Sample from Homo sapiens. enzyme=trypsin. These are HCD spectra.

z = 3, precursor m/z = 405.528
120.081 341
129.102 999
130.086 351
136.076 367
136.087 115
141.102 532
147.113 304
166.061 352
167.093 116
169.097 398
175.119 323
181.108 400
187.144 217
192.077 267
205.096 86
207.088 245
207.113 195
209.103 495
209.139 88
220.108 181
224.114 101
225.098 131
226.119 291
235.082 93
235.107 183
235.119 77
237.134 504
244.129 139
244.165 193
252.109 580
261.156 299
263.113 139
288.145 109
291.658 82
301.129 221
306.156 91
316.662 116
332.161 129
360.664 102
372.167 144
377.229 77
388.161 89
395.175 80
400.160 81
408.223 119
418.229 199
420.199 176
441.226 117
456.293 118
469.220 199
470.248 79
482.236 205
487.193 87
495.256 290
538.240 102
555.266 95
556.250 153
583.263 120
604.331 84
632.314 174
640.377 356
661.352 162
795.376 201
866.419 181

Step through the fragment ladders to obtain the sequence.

Charge 3+ and m/z 405.528 put the neutral mass of the precursor at 1213.562 Da.

y ladder from the C-terminus, baseline water + proton = 19.018:
y1 147.113: +128.095 = K
y2 261.156: +114.043 = N
y3 408.223: +147.067 = F
y4 495.256: +87.033 = S
y5 632.314: +137.058 = H
y6 795.376: +163.062 = Y
y7 866.419: +71.043 = A
Step from the final y ion to the whole peptide (MH+): 348.15 = residues not identified by this step

The b-ion series, read from the N-terminus, with a start of 1.007 (one proton):
b2 252.109: +251.102 = a gap, perhaps H + N
b4 420.199: +168.090 = a gap, perhaps A + P
b5 583.263: +163.064 = Y

b 252.109 plus y 866.419 differs from the neutral mass plus two protons by 97.05 = P

Result: <gap 251.102>PAYHSFNK, incomplete where a mass is shown.

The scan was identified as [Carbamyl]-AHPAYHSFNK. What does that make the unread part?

The gap of 251.102 is [Carbamyl]-AH, calculated 251.102.
Calculated mass 1213.563 Da; observed 1213.562 Da.

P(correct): 99%
Fragment matches: y1-H2O (129.102); b2 (252.109); immonium Y (136.076); y1-NH3 (130.086); immonium F (120.081); y1 (147.113); y2 (261.156); y4 (495.256); y8²⁺ (482.236); y6 (795.376); internal-HPAY (469.220); y7 (866.419); b4 (420.199); y5 (632.314); internal-PAYHS (556.250); internal-AYH (372.167); y2-NH3 (244.129); internal-PAY (332.161); b5 (583.263); y3 (408.223); y5²⁺ (316.662); b6²⁺ (360.664); a2 (224.114); a5 (555.266); internal-HPA (306.156); internal-YHS (388.161); b7-H2O²⁺ (395.175)